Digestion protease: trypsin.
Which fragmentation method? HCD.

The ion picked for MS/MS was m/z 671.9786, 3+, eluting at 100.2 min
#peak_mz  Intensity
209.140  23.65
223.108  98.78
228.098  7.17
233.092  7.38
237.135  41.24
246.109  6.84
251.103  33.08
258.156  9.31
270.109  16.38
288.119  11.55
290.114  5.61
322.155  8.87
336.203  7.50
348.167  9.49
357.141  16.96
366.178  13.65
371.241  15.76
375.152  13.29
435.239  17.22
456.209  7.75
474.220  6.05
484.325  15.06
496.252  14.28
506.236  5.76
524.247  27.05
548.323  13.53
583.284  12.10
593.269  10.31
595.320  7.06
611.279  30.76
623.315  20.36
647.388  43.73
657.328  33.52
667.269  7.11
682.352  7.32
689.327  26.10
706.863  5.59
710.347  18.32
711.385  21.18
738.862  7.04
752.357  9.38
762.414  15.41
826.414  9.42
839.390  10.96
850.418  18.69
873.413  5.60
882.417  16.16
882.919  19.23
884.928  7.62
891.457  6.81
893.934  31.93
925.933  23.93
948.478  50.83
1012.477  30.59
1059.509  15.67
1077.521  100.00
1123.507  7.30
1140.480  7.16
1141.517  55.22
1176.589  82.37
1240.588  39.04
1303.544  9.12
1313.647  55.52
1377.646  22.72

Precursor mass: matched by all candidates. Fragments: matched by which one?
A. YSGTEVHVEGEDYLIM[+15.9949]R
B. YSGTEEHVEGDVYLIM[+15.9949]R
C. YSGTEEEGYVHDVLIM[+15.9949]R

The answer is A, YSGTEVHVEGEDYLIM[+15.9949]R.

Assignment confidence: 0.99
Ion assignments:
y2 322.155
y3 435.239
y4 548.323
y5 711.385
y6 826.414
y8 1012.477
y9 1141.517
y10 1240.588
y11 1377.646
y11²⁺ 689.327
y12²⁺ 738.862
y15²⁺ 882.417
y16²⁺ 925.933
b2 251.103
b8 873.413
b12 1303.544
y2-CH4SO 258.156
y3-CH4SO 371.241
y4-CH4SO 484.325
y5-CH4SO 647.388
y6-CH4SO 762.414
y7-CH4SO 891.457
y8-CH4SO 948.478
y9-CH4SO 1077.521
y9-H2O 1123.507
y10-CH4SO 1176.589
y11-CH4SO 1313.647
y11-CH4SO²⁺ 657.328
y12-CH4SO²⁺ 706.863
y15-CH4SO²⁺ 850.418
y16-CH4SO²⁺ 893.934
b2-H2O 233.092
b3-H2O 290.114
a2 223.108
int SGT-H2O 228.098
int SGT 246.109
int GTE-H2O 270.109
int GTE 288.119
int VHV 336.203
int EVH-H2O 348.167
int EVH 366.178
int SGTE 375.152
y15²⁺ iso1 882.919